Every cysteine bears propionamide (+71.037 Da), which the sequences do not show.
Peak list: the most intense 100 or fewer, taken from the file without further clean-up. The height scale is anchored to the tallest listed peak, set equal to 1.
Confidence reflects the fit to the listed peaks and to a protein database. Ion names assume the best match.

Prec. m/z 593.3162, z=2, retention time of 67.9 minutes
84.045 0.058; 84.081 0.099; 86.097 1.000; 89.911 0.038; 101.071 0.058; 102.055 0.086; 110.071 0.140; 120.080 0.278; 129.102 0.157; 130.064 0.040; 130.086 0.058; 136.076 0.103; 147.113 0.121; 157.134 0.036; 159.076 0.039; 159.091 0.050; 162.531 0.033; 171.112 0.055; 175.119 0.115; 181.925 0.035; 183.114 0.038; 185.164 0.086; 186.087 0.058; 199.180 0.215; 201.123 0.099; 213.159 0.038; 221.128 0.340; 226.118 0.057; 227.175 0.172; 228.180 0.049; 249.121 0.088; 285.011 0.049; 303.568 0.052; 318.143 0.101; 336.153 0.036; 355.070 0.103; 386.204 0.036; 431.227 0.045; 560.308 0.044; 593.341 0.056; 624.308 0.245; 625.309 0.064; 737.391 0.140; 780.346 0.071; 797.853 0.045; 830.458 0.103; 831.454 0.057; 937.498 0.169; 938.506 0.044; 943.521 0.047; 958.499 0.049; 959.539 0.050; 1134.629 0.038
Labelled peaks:
* 86.097 = imm L/I
* 221.128 = a2
* 120.080 = imm F
* 624.308 = y6
* 199.180 = internal LL-CO
* 227.175 = internal LL
* 937.498 = y9
* 737.391 = y7
* 175.119 = y1
* 318.143 = b3-H2O
* 201.123 = internal SL
* 249.121 = b2
* 625.309 = y6 M+1
* 171.112 = internal LG
* 228.180 = internal LL M+1
* 431.227 = b4-H2O
* 938.506 = y9 M+1
* 159.076 = internal GT
* 336.153 = b3
Putative peptide: TFSLLGFSGTR
Est. probability: 0.99
Modified residues: none
Calculated monoisotopic mass: 1184.6190 Da
Intensity explained: 60%
Backbone bonds with an ion: 5 of 10
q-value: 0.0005
Source protein: Cytochrome P450 20A1 (CYP20A1, Q5E980)
Species: Bos taurus
Precursor neutral mass: 1184.618 Da
Order taken from the database: T1-F2, G6-T10

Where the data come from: The origin of the sample is Bos taurus. Sample details: strain: German Holstein; material: kidney cortex and medulla; medium: total mixed ration, 15% crude protein. The protease used was trypsin. For these measurements the instrument was Q Exactive HF.